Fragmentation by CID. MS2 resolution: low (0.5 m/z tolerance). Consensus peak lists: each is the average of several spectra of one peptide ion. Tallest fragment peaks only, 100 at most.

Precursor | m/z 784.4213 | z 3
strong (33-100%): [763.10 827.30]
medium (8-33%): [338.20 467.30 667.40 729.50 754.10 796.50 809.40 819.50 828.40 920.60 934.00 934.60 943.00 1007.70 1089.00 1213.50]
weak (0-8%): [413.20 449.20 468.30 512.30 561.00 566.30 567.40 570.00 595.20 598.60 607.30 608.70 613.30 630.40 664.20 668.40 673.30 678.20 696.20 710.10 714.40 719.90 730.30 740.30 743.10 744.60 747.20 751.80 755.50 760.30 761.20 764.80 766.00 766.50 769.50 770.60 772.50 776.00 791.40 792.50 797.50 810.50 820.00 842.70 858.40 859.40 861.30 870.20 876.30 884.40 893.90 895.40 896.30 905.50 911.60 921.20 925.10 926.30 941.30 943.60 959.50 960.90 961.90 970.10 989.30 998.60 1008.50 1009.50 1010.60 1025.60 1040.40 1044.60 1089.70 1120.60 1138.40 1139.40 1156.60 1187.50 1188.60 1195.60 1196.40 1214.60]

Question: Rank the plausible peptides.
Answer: LGEIVTTIPTIGFNVETVEYR
Estimated probability: 99%
Other contenders: nothing close

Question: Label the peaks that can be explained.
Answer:
338.20  y2
413.20  b4
467.30  y3
468.30  y3 M+1
512.30  b5
566.30  y4
567.40  y4 M+1
613.30  b6
667.40  y5
668.40  y5 M+1
754.10  y13-H2O^2+
763.10  y13^2+
796.50  y6
797.50  y6 M+1
809.40  b8-H2O
810.50  b8-H2O M+1
819.50  y14^2+
827.30  b8
828.40  b8 M+1
895.40  y7
896.30  y7 M+1
920.60  y16^2+
934.00  b18-H2O^2+
943.00  b18^2+
1007.70  b19^2+
1009.50  y8
1010.60  y8 M+1
1025.60  b10
1089.00  b20^2+
1156.60  y9
1213.50  y10
1214.60  y10 M+1

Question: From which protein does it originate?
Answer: ADP-ribosylation factor 1 (arf1, P36579), residues 39 to 59.

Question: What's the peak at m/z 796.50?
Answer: mz=796.50; ion=y6; description=the last 6 residues (ETVEYR), charge 1+

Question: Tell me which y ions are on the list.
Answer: y2, y3, y4, y5, y6, y7, y8, y9, y10, y13, y14 and y16.

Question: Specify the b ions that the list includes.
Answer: b4, b5, b6, b8, b10, b18, b19 and b20.